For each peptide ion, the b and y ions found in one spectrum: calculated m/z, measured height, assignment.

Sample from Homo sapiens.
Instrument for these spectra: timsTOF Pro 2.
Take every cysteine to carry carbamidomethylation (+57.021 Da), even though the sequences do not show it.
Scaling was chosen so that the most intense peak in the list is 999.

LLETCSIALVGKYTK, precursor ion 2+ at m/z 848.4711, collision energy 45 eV
227.175   524 b2; 248.160   475 y2; 356.218   461 b3; 411.224   321 y3; 457.266   629 b4; 539.319   531 y4; 596.340   999 y5; 617.296   321 b5; 695.409   503 y6; 704.328   321 b6;
808.493   489 y7; 817.412   901 b7; 879.530   797 y8; 888.450   852 b8; 992.614   426 y9; 1079.646   398 y10; 1100.602   238 b10; 1239.677   314 y11; 1340.724   245 y12; 1448.782   349 b13;
1469.767   203 y13

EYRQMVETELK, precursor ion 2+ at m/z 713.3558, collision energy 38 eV
260.197   727 y2; 389.239   854 y3; 490.287   718 y4; 577.273   116 b4; 619.330   669 y5; 708.313   437 b5; 718.398   475 y6; 807.382   854 b6; 849.439   87 y7; 936.424   999 b7;
1037.472   271 b8; 1166.515   427 b9

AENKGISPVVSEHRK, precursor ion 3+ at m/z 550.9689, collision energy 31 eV
328.677   327 y5++; 378.212   659 y6++; 399.211   333 b8++; 427.746   58 y7++; 440.273   218 y3; 448.745   723 b9++; 476.272   314 y8++; 519.788   493 y9++; 569.315   621 y4; 576.330   500 y10++;
604.841   775 y11++; 613.330   403 b6; 656.347   999 y5; 668.888   544 y12++; 700.362   410 b7; 725.910   160 y13++; 755.416   653 y6; 790.431   384 y14++; 854.484   314 y7; 896.484   468 b9;
951.537   397 y8

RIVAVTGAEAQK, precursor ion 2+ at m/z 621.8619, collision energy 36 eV
275.171   498 y2; 346.208   873 y3; 440.298   180 b4; 475.251   218 y4; 539.366   310 b5; 546.288   333 y5; 603.310   168 y6; 640.414   333 b6; 697.436   287 b7; 704.357   115 y7;
768.473   314 b8; 803.426   356 y8; 897.515   394 b9; 968.552   999 b10; 973.531   318 y10; 1086.615   218 y11; 1096.611   203 b11

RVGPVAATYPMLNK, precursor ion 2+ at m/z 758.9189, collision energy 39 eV
261.156   353 y2; 374.240   999 y3; 410.251   49 b4; 505.280   60 y4; 509.319   554 b5; 580.357   700 b6; 602.333   266 y5; 651.394   190 b7; 752.441   147 b8; 765.396   326 y6;
915.505   543 b9; 1008.518   266 y9; 1143.598   320 b11; 1256.682   206 b12; 1261.661   293 y12; 1360.729   54 y13

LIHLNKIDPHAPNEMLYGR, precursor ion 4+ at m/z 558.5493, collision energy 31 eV
232.140   391 y2; 254.648   515 y4++; 364.234   371 b3; 395.204   598 y3; 474.287   618 b8++; 477.318   448 b4; 490.237   304 y8++; 508.288   448 y4; 591.361   536 b5; 594.285   299 y10++;
626.862   438 b11++; 639.328   515 y5; 642.811   438 y11++; 719.456   278 b6; 732.410   350 b13++; 768.371   309 y6; 796.931   463 b14++; 832.540   201 b7; 862.451   999 b15++; 877.936   551 y15++;
882.414   381 y7; 947.567   479 b8; 979.467   397 y8; 1050.504   494 y9; 1181.679   520 b10; 1187.563   216 y10

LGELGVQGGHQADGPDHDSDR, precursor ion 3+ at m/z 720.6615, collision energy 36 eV
300.155   588 b3; 449.686   705 y8++; 542.718   588 y10++; 569.329   536 b6; 606.747   228 y11++; 629.264   66 y5; 697.388   999 b7; 732.298   691 y14++; 796.328   911 y15++; 811.431   463 b9;
834.890   301 b17++; 841.344   301 y7; 845.862   639 y16++; 874.373   602 y17++; 898.365   536 y8; 930.915   382 y18++; 995.436   198 y19++; 1013.392   426 y9; 1023.947   353 y20++; 1084.429   375 y10;
1262.612   367 b13

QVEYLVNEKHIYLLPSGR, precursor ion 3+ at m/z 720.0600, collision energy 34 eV
357.177   558 b3; 416.225   654 y4; 520.240   838 b4; 529.309   323 y5; 633.324   382 b5; 642.393   411 y6; 656.872   852 y11++; 677.362   999 b11++; 713.894   478 y12++; 758.893   720 b12++;
763.428   551 y13++; 805.457   448 y7; 815.435   786 b13++; 819.970   500 y14++; 871.977   617 b14++; 901.502   859 y15++; 918.541   676 y8; 966.023   507 y16++; 1055.600   720 y9; 1103.573   463 b9;
1426.780   345 y12

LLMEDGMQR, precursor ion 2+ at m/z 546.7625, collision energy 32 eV
227.175   942 b2; 358.216   749 b3; 491.239   613 y4; 606.266   999 y5; 659.307   261 b6; 735.309   874 y6; 866.349   125 y7; 979.434   579 y8

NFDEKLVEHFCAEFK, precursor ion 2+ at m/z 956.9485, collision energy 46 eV
294.181   973 y2; 377.146   815 b3; 506.188   868 b4; 634.283   342 b5; 654.292   736 y5; 747.367   683 b6; 801.360   749 y6; 846.436   999 b7; 938.419   855 y7; 975.478   789 b8;
1067.462   579 y8; 1112.537   723 b9; 1166.530   289 y9; 1279.614   434 y10; 1407.709   592 y11; 1419.636   513 b11; 1490.673   447 b12

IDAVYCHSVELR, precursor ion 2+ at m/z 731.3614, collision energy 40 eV
229.118   364 b2; 288.203   247 y2; 300.155   582 b3; 399.224   71 b4; 417.246   71 y3; 516.314   376 y4; 562.287   382 b5; 603.346   447 y5; 722.318   264 b6; 740.405   317 y6;
859.377   411 b7; 900.436   999 y7; 946.409   688 b8; 1045.477   118 b9; 1063.499   652 y8; 1162.567   447 y9; 1174.520   65 b10; 1233.604   235 y10; 1287.604   129 b11

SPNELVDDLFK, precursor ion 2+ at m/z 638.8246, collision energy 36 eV
294.181   534 y2; 299.135   226 b3; 407.265   685 y3; 428.178   716 b4; 522.292   396 y4; 541.262   754 b5; 637.319   496 y5; 640.330   207 b6; 736.388   528 y6; 755.357   302 b7;
849.472   999 y7; 870.384   528 b8; 978.514   258 y8; 1092.557   377 y9; 1130.536   390 b10

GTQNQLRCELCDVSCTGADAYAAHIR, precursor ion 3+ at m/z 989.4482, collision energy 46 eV
425.262   327 y3; 496.299   477 y4; 529.237   503 b5; 567.336   424 y5; 573.289   509 y11++; 642.321   568 b6; 653.304   516 y12++; 680.808   568 b11++; 696.820   385 y13++; 730.399   150 y6;
738.322   457 b12++; 746.354   999 y14++; 787.856   418 b13++; 798.422   450 b7; 801.437   575 y7; 803.868   392 y15++; 831.372   542 b14++; 911.387   640 b15++; 916.464   235 y8; 987.501   418 y9;
990.422   385 b17++; 1044.522   327 y10; 1087.495   196 b9; 1145.570   509 y11; 1163.012   163 y20++; 1200.579   300 b10; 1305.600   137 y12; 1340.605   424 y23++; 1392.632   444 y13; 1475.637   327 b12;
1574.705   235 b13

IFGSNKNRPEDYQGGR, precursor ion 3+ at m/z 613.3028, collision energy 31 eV
417.220   389 y4; 580.284   437 y5; 596.279   631 y10++; 647.351   284 b6; 660.326   576 y11++; 695.311   999 y6; 761.394   194 b7; 789.374   728 y14++; 862.909   409 y15++; 921.406   416 y8